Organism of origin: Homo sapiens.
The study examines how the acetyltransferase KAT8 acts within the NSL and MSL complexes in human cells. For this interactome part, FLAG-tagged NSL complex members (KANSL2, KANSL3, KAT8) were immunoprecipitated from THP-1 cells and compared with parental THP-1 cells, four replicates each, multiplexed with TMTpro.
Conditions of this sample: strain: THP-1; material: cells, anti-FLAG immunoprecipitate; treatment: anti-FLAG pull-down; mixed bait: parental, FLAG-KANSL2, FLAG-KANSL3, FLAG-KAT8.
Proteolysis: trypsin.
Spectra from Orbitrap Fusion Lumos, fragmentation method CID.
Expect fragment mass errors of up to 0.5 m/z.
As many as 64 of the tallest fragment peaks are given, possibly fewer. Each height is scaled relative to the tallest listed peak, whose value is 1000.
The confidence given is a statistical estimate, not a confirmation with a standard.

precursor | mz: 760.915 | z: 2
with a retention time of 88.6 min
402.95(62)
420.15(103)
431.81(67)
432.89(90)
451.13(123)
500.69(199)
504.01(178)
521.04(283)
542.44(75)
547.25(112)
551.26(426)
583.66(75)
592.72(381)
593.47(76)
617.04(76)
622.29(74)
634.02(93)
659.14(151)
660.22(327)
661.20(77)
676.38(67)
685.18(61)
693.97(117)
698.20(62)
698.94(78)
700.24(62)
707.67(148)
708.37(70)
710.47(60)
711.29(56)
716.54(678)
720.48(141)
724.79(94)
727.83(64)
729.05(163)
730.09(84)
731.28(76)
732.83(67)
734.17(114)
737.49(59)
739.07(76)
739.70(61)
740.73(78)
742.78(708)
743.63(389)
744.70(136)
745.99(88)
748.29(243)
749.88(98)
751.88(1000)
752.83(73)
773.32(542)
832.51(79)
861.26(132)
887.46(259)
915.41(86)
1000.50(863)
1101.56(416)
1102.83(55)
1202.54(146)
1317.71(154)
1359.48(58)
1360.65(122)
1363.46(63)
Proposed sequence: (+304.21)-NQILNLTTDNA
Estimated confidence: almost certain, 99%
PTMs: a TMTpro tag on the N-terminus | Chemical formula: C58[13C]7H110N16[15N]2O23 | Explained intensity: 43% | Bond coverage: 8 of 10 | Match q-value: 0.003 | Organism: Homo sapiens | Residues the ladder does not order: N1-Q2, N10-A11
Peaks accounted for: 751.88 is precursor-H2O 2+, 1000.50 is b6, 773.32 is b4, 1101.56 is b7, 660.22 is b3, 521.04 is y5, 887.46 is b5, 748.29 is y7, 504.01 is y5-NH3, 1317.71 is b9, 1202.54 is b8, 861.26 is y8, 547.25 is b2, 420.15 is y4, 661.20 is b3 isotope, 402.95 is y4-NH3